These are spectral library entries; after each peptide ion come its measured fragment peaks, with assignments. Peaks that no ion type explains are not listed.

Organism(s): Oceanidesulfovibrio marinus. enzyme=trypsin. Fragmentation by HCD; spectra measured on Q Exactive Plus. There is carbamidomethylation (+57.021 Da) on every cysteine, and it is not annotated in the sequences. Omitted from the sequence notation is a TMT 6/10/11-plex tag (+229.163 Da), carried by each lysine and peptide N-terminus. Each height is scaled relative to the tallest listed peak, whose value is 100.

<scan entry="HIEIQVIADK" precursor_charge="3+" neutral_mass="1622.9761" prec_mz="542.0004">
<peak_mz>101.071 230.170 305.181 361.723 367.228 376.275 425.752 475.287 491.302 562.339 609.355 675.423 722.440 774.491 850.500</peak_mz>
<height>25 25 34 27 16 56 100 91 44 91 52 44 33 18 27</height>
<ann>"immonium Q" "tag ion" "b3^2+" "b4^2+" "b1" "y1" "b5^2+" "b6^2+" "y2" "y3" "b3" "y4" "b4" "y5" "b5"</ann>
</scan>
Estimated confidence: 0.99

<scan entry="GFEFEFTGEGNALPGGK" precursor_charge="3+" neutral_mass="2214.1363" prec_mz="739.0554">
<peak_mz>120.081 172.071 187.071 230.170 243.108 288.118 294.189 376.275 433.296 490.318 563.303 587.371 700.456 710.370 839.413 986.482 1087.529 1144.549 1273.594 1515.695</peak_mz>
<height>9 3 6 6 6 3 28 4 6 13 4 100 6 5 16 12 8 3 4 3</height>
<ann>"immonium F" "internal-GN" "internal-GE" "tag ion" "internal-GNA" "internal-TGE" "y4^2+" "y1" "y2" "y3" "b3" "y4" "y5" "b4" "b5" "b6" "b7" "b8" "b9" "b12"</ann>
</scan>
Estimated confidence: 0.99

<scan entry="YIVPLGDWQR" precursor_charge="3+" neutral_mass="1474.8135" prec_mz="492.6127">
<peak_mz>159.092 175.119 183.149 211.144 230.170 268.165 286.151 303.177 365.238 383.191 393.232 436.224 478.322 489.256 506.317 577.390 604.283 605.385 661.305 774.389 871.442</peak_mz>
<height>10 19 39 10 18 6 7 7 9 6 39 11 13 36 100 8 6 99 62 21 26</height>
<ann>"immonium W" "y1" "internal-PL-CO" "internal-PL" "tag ion" "internal-PLG" "y2-NH3" "y2" "a1" "internal-PLGD" "b1" "y7^2+" "a2" "y3" "b2" "a3" "y4" "b3" "y5" "y6" "y7"</ann>
</scan>
Estimated confidence: 0.99

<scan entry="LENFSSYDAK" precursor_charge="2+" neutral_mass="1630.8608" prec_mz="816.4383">
<peak_mz>230.170 315.259 343.253 376.274 444.301 447.312 472.296 558.341 562.338 586.339 705.412 725.404 733.407 807.431 807.927 812.435 820.441 899.467 907.474 1046.533 1070.533 1160.575 1185.560 1256.605 1289.620</peak_mz>
<height>59 14 32 21 5 100 25 3 10 15 8 6 13 18 26 8 7 14 5 7 3 12 40 5 12</height>
<ann>"tag ion" "a1" "b1" "y1" "a2" "y2" "b2" "a3" "y3" "b3" "a4" "y4" "b4" "p-H2O^2+" "p-NH3^2+" "y5" "b5" "y6" "b6" "y7" "b7" "y8" "b8" "b9" "y9"</ann>
</scan>
Estimated confidence: 0.99